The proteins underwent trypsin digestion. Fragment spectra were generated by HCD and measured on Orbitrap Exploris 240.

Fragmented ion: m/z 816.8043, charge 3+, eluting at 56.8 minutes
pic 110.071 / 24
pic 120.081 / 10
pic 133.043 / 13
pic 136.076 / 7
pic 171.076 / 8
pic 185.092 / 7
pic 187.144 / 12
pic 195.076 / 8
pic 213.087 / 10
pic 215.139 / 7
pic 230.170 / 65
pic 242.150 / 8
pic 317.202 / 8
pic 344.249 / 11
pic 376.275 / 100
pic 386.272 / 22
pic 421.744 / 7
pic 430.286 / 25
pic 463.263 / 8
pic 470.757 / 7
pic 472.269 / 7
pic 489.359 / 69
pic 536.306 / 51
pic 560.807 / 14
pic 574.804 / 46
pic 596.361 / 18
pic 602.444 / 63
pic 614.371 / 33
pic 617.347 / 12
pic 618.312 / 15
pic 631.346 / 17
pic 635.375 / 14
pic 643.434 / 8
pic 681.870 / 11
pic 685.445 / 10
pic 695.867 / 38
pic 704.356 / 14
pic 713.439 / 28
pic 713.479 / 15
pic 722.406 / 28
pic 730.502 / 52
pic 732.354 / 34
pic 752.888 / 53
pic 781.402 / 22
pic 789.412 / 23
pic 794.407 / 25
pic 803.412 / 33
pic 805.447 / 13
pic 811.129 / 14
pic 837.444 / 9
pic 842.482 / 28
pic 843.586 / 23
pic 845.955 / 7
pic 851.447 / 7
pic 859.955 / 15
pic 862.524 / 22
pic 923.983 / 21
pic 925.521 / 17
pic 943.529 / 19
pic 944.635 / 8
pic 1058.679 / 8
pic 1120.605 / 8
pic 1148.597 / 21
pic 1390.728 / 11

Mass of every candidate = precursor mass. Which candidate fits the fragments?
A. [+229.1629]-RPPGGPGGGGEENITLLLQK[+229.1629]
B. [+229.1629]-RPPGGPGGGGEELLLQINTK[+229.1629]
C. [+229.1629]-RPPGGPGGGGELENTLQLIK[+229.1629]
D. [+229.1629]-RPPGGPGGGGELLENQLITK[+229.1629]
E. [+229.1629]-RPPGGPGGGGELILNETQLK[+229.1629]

Candidate C: [+229.1629]-RPPGGPGGGGELENTLQLIK[+229.1629].

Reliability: 99%
Interpreted peaks: [(187.144, "int. TL-CO"), (215.139, "int. TL"), (230.170, "cleaved tag"), (242.150, "int. LQ"), (376.275, "y1"), (386.272, "b1"), (489.359, "y2"), (574.804, "b11++"), (602.444, "y3"), (631.346, "b12++"), (695.867, "b13++"), (713.479, "y4-NH3"), (730.502, "y4"), (752.888, "b14++"), (794.407, "b15-H2O++"), (803.412, "b15++"), (811.129, "parent-NH3+++"), (843.586, "y5"), (851.447, "b16-NH3++"), (859.955, "b16++"), (923.983, "b17++"), (944.635, "y6"), (1058.679, "y7"), (1120.605, "a11"), (1148.597, "b11"), (1390.728, "b13")]